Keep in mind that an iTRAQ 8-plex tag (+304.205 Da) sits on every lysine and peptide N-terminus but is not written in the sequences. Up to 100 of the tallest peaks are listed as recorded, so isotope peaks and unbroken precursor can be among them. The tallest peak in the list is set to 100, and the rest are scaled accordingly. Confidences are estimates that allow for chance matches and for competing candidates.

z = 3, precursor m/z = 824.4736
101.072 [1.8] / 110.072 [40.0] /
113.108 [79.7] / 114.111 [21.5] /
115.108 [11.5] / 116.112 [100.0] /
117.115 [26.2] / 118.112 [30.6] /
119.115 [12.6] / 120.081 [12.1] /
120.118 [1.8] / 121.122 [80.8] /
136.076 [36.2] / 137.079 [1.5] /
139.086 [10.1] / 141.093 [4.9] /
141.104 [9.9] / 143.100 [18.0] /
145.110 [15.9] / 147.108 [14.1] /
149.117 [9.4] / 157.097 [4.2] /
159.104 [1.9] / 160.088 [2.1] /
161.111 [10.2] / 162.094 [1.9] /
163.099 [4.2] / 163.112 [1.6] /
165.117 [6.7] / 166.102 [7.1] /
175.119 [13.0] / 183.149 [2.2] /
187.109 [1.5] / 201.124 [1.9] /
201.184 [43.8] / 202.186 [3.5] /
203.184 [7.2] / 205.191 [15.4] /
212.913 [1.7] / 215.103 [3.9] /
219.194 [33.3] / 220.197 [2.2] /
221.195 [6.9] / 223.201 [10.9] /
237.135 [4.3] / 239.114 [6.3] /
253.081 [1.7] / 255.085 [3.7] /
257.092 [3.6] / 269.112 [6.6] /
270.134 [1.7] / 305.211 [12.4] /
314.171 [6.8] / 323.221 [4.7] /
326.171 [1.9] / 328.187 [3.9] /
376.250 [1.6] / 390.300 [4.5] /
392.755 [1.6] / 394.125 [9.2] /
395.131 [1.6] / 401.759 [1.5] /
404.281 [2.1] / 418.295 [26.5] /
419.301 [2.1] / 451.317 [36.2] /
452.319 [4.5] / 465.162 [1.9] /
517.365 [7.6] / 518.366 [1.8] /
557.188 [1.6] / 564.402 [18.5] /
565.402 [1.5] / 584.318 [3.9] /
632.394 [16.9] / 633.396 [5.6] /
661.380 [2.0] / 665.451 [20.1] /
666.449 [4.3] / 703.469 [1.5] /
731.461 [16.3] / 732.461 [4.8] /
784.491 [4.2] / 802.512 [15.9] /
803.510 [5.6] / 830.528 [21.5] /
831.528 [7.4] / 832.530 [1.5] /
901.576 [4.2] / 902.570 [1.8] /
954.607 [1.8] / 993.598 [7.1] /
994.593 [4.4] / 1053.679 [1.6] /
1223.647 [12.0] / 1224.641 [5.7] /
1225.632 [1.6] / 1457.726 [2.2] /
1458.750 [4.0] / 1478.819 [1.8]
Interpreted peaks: 451.317 y1 | 564.402 y2 | 665.451 y3 | 802.512 y4 | 401.759 y4²⁺ | 901.576 y5 | 1478.819 y10 | 418.295 b1 | 517.365 b2 | 632.394 b3 | 731.461 b4 | 830.528 b5 | 993.598 b6 | 1223.647 b8 | 1457.726 b10 | 784.491 y4-H2O | 392.755 y4-H2O²⁺ | 390.300 a1 | 703.469 a4 | 187.109 int(VD-CO) | 215.103 int(VD) | 237.135 int(VH) | 239.114 int(HT) | 314.171 int(VDV) | 394.125 int(YN(deam)D) | 465.162 int(N(deam)DYA) | 557.188 int(YN(deam)DY) | 110.072 imm. H | 136.076 imm. Y | 305.211 cleaved tag | 113.108 reporter ion | 114.111 reporter ion | 115.108 reporter ion | 116.112 reporter ion | 117.115 reporter ion | 118.112 reporter ion | 119.115 reporter ion | 120.118 reporter ion | 121.122 reporter ion | 137.079 imm. Y isotope | 395.131 int(YN(deam)D) isotope | 419.301 b1 isotope | 452.319 y1 isotope | 518.366 b2 isotope | 565.402 y2 isotope | 633.396 b3 isotope | 666.449 y3 isotope | 732.461 b4 isotope | 803.510 y4 isotope | 831.528 b5 isotope | 832.530 b5 2nd isotope | 994.593 b6 isotope | 1224.641 b8 isotope
Possible identities:
  IVDVVYN(deam)DYALVHTIK - near certain, 98%
Formula: C101[13C]14H183N25[15N]2O32
Theoretical neutral mass: 2470.3933 Da
Share of listed intensity explained: 70%
Cleavages seen: 13 of 15
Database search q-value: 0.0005
Order not fixed by the main ion series: N7-D8, Y9-A10

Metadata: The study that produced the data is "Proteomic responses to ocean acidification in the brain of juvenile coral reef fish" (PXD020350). Organism(s): Acanthochromis polyacanthus. The peptides come from proteins digested with trypsin. Data acquired on Q Exactive HF.